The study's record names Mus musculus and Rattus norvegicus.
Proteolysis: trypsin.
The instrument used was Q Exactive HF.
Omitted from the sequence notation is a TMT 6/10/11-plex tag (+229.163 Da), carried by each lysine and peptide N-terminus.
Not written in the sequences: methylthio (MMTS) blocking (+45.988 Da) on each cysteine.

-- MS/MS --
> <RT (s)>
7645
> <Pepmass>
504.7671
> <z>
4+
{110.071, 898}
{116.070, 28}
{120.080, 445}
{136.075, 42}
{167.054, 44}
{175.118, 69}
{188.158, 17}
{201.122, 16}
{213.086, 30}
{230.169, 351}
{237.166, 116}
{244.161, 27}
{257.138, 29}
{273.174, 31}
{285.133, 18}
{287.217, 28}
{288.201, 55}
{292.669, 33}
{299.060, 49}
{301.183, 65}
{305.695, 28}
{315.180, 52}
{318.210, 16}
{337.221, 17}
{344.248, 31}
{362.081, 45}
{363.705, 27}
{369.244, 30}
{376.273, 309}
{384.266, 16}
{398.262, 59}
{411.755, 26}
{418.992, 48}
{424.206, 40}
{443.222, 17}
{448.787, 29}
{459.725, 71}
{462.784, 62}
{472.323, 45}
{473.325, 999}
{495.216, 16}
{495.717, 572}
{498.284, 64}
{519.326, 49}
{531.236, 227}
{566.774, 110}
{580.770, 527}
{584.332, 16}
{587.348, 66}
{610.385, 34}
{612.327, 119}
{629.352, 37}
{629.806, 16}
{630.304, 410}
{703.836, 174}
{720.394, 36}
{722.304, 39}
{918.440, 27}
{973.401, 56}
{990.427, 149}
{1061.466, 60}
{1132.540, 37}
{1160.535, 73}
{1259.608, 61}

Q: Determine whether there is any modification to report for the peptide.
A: Negative.

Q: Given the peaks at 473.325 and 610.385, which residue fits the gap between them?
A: Between the peaks lies a gap of 137.060, matching histidine (H), for which the residue mass is 137.059.

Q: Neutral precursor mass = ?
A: Multiplying (m/z − 1.00728) by 4 gives a neutral mass of 2015.039 Da.

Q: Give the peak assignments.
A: 376.27 [y1], 473.33 [y2], 237.17 [y2^2], 610.39 [y3], 305.70 [y3^2], 629.35 [b3], 315.18 [b3^2], 363.71 [b4^2], 990.43 [b6], 495.72 [b6^2], 1061.47 [b7], 531.24 [b7^2], 1160.54 [b8], 580.77 [b8^2], 1259.61 [b9], 630.30 [b9^2], 703.84 [b10^2], 498.28 [b2-NH3], 612.33 [b3-NH3], 973.40 [b6-NH3], 1132.54 [a8], 257.14 [internal-FH-CO], 285.13 [internal-FH], 362.08 [internal-PCD], 110.07 [immonium H], 120.08 [immonium F], 230.17 [whole tag]

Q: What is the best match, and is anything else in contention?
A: RENPCDAVVFHPK 0.99

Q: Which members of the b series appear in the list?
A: b3, b4, b6, b7, b8, b9 and b10.

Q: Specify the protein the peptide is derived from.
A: Porphobilinogen deaminase (Hmbs, P22907, Mus musculus), residues 116 to 128; the same sequence is also encoded elsewhere (other genes: 1).

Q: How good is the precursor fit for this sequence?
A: Compared with the calculated m/z (504.7694), the error amounts to -4.6 ppm.

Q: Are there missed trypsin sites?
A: The peptide has 1, after R1.